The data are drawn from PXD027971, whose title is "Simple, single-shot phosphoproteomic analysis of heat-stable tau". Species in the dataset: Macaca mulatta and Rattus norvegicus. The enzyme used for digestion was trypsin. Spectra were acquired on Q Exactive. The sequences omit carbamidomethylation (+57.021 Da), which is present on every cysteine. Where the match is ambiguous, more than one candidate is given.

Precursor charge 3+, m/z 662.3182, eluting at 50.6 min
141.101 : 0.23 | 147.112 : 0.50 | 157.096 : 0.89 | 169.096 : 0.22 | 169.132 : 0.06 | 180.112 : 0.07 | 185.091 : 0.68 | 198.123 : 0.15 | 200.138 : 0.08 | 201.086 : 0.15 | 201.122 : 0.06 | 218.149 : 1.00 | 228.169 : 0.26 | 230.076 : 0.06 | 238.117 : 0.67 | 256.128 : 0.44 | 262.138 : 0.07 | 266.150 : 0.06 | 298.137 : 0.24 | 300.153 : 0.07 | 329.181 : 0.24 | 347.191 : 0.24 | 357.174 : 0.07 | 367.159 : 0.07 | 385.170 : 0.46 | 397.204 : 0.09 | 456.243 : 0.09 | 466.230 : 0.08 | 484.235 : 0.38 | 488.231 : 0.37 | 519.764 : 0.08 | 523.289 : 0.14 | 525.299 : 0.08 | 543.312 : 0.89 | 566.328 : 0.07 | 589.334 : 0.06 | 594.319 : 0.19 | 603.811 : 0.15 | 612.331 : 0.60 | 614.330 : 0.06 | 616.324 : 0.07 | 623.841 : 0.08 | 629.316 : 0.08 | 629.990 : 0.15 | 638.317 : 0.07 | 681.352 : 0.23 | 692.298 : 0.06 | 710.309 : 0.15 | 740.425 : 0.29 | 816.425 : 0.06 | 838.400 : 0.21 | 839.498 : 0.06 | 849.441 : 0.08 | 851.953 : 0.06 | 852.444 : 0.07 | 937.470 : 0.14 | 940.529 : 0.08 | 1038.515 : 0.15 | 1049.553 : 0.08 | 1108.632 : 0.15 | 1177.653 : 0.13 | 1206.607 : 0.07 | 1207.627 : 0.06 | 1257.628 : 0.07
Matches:
1) SPAEVKS(+79.97)PATVKS(+79.97)PVEAK, probability 95%
Modified residues: phosphorylation on S7 and phosphorylation on S13 | Chemical formula: C80H139N21O33P2 | Calculated mass: 1983.9319 Da | Matched intensity: 87% | Cleavages seen: 14 of 17 | Source protein: Neurofilament heavy polypeptide (Nefh, P16884) | Taxon: Rattus norvegicus | Measured neutral mass: 1983.933 Da | Order not shown by the fragments: S1-P2, P8-A9, P14-V15
Fragment matches:
141.101 : 0.23 = int(PA-CO) | 147.112 : 0.50 = y1 | 157.096 : 0.89 = a2 | 169.096 : 0.22 = int(PA) | 169.132 : 0.06 = ? | 180.112 : 0.07 = ? | 185.091 : 0.68 = b2 | 198.123 : 0.15 = ? | 200.138 : 0.08 = y2-H2O | 201.086 : 0.15 = int(AE) | 201.122 : 0.06 = y2-NH3 | 218.149 : 1.00 = y2 | 228.169 : 0.26 = int(VK) | 230.076 : 0.06 = ? | 238.117 : 0.67 = b3-H2O | 256.128 : 0.44 = b3 | 262.138 : 0.07 = ? | 266.150 : 0.06 = ? | 298.137 : 0.24 = int(PAE) | 300.153 : 0.07 = int(AEV) | 329.181 : 0.24 = y3-H2O | 347.191 : 0.24 = y3 | 357.174 : 0.07 = a4 | 367.159 : 0.07 = b4-H2O | 385.170 : 0.46 = b4 | 397.204 : 0.09 = int(PAEV) | 456.243 : 0.09 = a5 | 466.230 : 0.08 = b5-H2O | 484.235 : 0.38 = b5 | 488.231 : 0.37 = ? | 519.764 : 0.08 = y9++ | 523.289 : 0.14 = ? | 525.299 : 0.08 = y5-H2O | 543.312 : 0.89 = y5 | 566.328 : 0.07 = ? | 589.334 : 0.06 = b12-H3PO4++ | 594.319 : 0.19 = b6-H2O | 603.811 : 0.15 = y11++ | 612.331 : 0.60 = b6 | 614.330 : 0.06 = ? | 616.324 : 0.07 = ? | 623.841 : 0.08 = ? | 629.316 : 0.08 = b12-H2O++ | 629.990 : 0.15 = ? | 638.317 : 0.07 = b12++ | 681.352 : 0.23 = b7-H3PO4 | 692.298 : 0.06 = y6-H2O | 710.309 : 0.15 = y6 | 740.425 : 0.29 = y7-H3PO4 | 816.425 : 0.06 = y15-H3PO4++ | 838.400 : 0.21 = y7 | 839.498 : 0.06 = y8-H3PO4 | 849.441 : 0.08 = b9-H3PO4 | 851.953 : 0.06 = ? | 852.444 : 0.07 = ? | 937.470 : 0.14 = y8 | 940.529 : 0.08 = ? | 1038.515 : 0.15 = y9 | 1049.553 : 0.08 = b11-H3PO4 | 1108.632 : 0.15 = y11-H3PO4 | 1177.653 : 0.13 = b12-H3PO4 | 1206.607 : 0.07 = y11 | 1207.627 : 0.06 = ? | 1257.628 : 0.07 = b12-H2O